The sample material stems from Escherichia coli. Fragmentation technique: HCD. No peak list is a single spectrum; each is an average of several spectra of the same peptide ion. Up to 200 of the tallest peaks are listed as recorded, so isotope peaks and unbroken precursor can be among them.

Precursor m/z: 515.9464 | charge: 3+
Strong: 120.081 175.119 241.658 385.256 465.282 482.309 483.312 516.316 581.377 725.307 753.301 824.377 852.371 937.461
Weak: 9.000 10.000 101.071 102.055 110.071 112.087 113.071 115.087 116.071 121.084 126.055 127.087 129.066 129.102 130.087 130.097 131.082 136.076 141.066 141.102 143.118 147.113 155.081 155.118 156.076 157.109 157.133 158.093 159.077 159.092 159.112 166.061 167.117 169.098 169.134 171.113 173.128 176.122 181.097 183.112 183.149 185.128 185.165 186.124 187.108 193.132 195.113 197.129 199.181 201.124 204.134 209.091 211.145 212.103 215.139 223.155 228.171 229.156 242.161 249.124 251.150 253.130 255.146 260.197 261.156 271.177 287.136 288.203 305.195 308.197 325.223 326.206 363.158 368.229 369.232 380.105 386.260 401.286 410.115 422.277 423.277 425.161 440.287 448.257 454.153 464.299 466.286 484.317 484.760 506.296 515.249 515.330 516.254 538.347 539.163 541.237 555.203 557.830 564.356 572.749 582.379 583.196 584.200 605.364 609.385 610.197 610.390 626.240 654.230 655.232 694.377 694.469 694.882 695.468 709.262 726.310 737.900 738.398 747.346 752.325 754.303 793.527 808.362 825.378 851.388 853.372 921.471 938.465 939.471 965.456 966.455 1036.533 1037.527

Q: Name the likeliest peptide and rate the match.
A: ASGTDEAVVLVPPIR and a sodium ion in place of a proton (+21.982 Da), position not fixed by the fragments
Posterior probability: 0.99
Also possible: none in contention

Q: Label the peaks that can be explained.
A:
m/z 102.055: immonium E
m/z 112.087: immonium R-NH3
m/z 131.082: a2
m/z 141.066: b2-H2O
m/z 143.118: internal AV-CO
m/z 157.109: y1-H2O
m/z 158.093: y1-NH3
m/z 159.077: b2
m/z 167.117: internal PP-CO
m/z 169.134: internal VP-CO
m/z 171.113: internal AV
m/z 175.119: y1
m/z 176.122: y1 iso1
m/z 183.149: internal PI-CO
m/z 193.132: y3++
m/z 195.113: internal PP
m/z 197.129: internal VP
m/z 211.145: internal PI
m/z 241.658: y4++
m/z 242.161: y4++ iso1
m/z 271.177: y2-NH3
m/z 288.203: y2
m/z 308.197: internal PPI
m/z 368.229: y3-NH3
m/z 369.232: y3-NH3 iso1
m/z 385.256: y3
m/z 386.260: y3 iso1
m/z 454.153: b5
m/z 464.299: y4-H2O
m/z 465.282: y4-NH3
m/z 466.286: y4-NH3 iso1
m/z 482.309: y4
m/z 483.312: y4 iso1
m/z 484.317: y4 iso2
m/z 555.203: a6
m/z 564.356: y5-NH3
m/z 581.377: y5
m/z 582.379: y5 iso1
m/z 583.196: b6
m/z 584.200: b6 iso1
m/z 626.240: a7
m/z 654.230: b7
m/z 655.232: b7 iso1
m/z 694.377: y13++
m/z 694.882: y13++ iso1
m/z 725.307: a8
m/z 726.310: a8 iso1
m/z 737.900: y14++
m/z 738.398: y14++ iso1
m/z 753.301: b8
m/z 754.303: b8 iso1
m/z 793.527: y7
m/z 824.377: a9
m/z 825.378: a9 iso1
m/z 852.371: b9
m/z 853.372: b9 iso1
m/z 937.461: a10
m/z 938.465: a10 iso1
m/z 939.471: a10 iso2
m/z 965.456: b10
m/z 966.455: b10 iso1

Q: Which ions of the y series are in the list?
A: y1, y2, y3, y4, y5, y7, y13 and y14.